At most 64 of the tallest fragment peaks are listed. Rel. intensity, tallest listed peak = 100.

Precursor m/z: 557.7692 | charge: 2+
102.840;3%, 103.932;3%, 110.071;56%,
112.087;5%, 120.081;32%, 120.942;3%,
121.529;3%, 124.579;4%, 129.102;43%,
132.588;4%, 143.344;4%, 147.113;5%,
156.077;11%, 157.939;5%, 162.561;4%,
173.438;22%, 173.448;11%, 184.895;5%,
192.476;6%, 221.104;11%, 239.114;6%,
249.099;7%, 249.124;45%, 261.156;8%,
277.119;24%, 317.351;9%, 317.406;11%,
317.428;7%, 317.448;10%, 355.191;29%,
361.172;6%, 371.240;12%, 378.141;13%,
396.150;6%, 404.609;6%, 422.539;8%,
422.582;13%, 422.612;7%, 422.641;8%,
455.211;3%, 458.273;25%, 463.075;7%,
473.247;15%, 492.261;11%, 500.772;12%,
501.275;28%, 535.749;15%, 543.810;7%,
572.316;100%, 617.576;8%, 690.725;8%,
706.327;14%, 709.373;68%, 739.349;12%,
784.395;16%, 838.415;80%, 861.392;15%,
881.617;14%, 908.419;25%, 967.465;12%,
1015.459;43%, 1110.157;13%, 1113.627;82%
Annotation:
* 371.240 = y3 +PRV
* 458.273 = y4 +S
* 572.316 = y5 +N
* 709.373 = y6 +H
* 355.191 = y6^2
* 838.415 = y7 +E
* 967.465 = y8 +E
* 277.119 = b2 +FE
* 249.124 = a2
* 378.141 = EEH-18 internal
* 396.150 = EEH internal
* 110.071 = imm(H)
* 112.087 = imm(R-17)
* 120.081 = imm(F)
Possible peptides:
* FEEHNSPRV	99%
PTMs: none
Elemental formula: C48H71N15O16
Calculated mass: 1113.5203 Da
Mass error: +3.2 ppm
Share of listed intensity explained: 46%
Bonds covered: 6 of 8
Protein match: G2/mitotic-specific cyclin-B3 (CCNB3, Q8WWL7)
Protein positions: 1217-1225
Species: Homo sapiens
Measured neutral mass: 1113.524 Da

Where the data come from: In terms of species, the sample is from Homo sapiens. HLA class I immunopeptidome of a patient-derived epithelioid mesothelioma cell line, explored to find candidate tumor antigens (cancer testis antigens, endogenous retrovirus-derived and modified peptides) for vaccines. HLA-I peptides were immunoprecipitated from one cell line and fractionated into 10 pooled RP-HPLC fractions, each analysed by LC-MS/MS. A protease was not used on the sample before the peptides were measured. Which instrument? Orbitrap Fusion.